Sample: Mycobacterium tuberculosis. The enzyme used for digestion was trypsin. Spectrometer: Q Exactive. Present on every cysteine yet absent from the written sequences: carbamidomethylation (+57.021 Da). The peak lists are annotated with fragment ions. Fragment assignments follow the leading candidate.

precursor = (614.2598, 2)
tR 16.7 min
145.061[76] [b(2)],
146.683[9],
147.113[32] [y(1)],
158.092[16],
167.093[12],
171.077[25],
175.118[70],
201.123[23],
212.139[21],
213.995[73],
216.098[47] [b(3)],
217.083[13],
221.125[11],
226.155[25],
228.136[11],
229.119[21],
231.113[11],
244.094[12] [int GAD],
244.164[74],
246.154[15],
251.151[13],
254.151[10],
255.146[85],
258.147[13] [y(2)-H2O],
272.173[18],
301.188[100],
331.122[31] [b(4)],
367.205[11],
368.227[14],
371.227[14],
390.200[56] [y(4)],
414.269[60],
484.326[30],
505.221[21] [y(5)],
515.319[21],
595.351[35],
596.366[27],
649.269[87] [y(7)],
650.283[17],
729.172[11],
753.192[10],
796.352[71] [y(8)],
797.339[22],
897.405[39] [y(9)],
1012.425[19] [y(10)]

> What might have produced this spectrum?
SGADTFGSDGGEK (99%)